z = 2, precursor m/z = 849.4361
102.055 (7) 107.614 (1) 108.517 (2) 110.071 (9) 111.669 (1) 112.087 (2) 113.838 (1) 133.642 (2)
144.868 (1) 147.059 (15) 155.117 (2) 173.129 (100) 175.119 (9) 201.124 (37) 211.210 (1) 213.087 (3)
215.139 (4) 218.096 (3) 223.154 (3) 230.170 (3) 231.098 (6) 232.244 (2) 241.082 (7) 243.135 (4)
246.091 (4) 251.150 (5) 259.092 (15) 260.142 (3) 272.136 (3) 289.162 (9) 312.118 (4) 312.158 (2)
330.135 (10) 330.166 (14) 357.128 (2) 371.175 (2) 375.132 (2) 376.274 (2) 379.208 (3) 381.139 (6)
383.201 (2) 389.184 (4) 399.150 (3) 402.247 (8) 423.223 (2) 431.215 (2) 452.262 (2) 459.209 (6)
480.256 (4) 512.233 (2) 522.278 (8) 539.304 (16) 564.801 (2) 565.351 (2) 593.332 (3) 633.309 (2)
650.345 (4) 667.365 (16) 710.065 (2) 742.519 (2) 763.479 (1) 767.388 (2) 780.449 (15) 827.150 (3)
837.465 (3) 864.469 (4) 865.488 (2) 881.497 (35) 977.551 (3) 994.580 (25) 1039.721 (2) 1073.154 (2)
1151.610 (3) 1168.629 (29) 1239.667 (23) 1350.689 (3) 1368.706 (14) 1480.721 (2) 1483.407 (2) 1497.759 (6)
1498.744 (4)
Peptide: SIEEAC(pam)LTLQHLNR
Reliability: 99%
PTMs: propionamide on C6
Error: +0.6 ppm
Intensity explained: 82%
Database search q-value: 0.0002
From protein: Microtubule-associated protein 1A (Map1a, Q9QYR6)
Location: 155-168
Species: Mus musculus
Precursor neutral mass: 1696.858 Da
Order taken from the database: S1-I2
Peak labels:
173.129	a2
201.124	b2
881.497	y7
1168.629	y9
994.580	y8
1239.667	y10
539.304	y4
667.365	y5
780.449	y6
259.092	int. EE
330.166	b3
1368.706	y11
110.071	Imm-H
289.162	y2
175.119	y1
522.278	y4-NH3
402.247	y3
241.082	int. EE-H2O
102.055	Imm-E
1497.759	y12
459.209	b4
231.098	int. EE-CO
251.150	int. HL
864.469	y7-NH3
215.139	int. LT
389.184	int. C(pam)LT
243.135	int. IE
246.091	int. AC(pam)
480.256	int. TLQH
223.154	int. HL-CO
379.208	int. LQH
1151.610	y9-NH3
218.096	int. AC(pam)-CO
977.551	y8-NH3
1350.689	y11-H2O
272.136	y2-NH3
312.158	b3-H2O
431.215	a4
371.175	int. C(pam)LT-H2O
375.132	int. EAC(pam)
1480.721	y12-NH3
112.087	Imm-R-NH3
512.233	b5-H2O

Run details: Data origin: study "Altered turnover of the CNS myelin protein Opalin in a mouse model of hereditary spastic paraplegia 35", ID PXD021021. In terms of species, the sample is from Mus musculus. Sample conditions: material: brain myelin; mixed conditions: wild type and FA2H knockout at 6, 13 and 17 months. Digested with trypsin. Tandem mass spectra were obtained on LTQ Orbitrap Velos. Where isotope peaks gave a fragment's charge, it was converted to its singly charged m/z.